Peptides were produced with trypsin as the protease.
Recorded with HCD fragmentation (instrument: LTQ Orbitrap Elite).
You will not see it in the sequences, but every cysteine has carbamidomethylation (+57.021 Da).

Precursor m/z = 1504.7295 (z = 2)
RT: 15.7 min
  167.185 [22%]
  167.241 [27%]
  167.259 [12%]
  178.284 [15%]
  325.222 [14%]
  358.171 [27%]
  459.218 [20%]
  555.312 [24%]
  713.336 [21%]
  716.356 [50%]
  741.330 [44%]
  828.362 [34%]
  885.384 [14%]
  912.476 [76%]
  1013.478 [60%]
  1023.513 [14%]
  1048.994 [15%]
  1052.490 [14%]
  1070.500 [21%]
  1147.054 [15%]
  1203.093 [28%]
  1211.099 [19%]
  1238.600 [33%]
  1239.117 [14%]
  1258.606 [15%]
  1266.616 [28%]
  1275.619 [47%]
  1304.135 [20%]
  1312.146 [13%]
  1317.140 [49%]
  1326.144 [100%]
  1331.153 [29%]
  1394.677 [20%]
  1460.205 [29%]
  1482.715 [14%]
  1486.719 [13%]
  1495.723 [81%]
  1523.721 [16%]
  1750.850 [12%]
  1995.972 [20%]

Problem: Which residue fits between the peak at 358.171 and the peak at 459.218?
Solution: Gap of 101.047 observed, consistent with residue mass 101.048 for threonine (T).

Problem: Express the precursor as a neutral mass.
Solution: The expression (m/z − 1.00728) × 2 evaluates to 3007.444 Da.

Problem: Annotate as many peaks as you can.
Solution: 325.222 = internal PVK, 358.171 = y4, 459.218 = y5, 555.312 = internal PVKET, 713.336 = a7, 716.356 = y7, 741.330 = b7, 828.362 = b8, 885.384 = b9, 912.476 = y9, 1013.478 = b10, 1023.513 = y10-NH3, 1048.994 = b21++, 1052.490 = b11-H2O, 1070.500 = b11, 1147.054 = b23++, 1203.093 = y24++, 1211.099 = b24++, 1238.600 = b13, 1258.606 = y12, 1266.616 = b25-H2O++, 1275.619 = b25++, 1317.140 = b26-H2O++, 1326.144 = b26++, 1331.153 = y27++, 1394.677 = b15, 1460.205 = b29++, 1495.723 = p-H2O++, 1523.721 = b16, 1750.850 = b18, 1995.972 = y20

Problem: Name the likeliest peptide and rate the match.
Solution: AFEGQAHSGKGPAGVELNSMQPVKETPGNA
P(correct): 0.99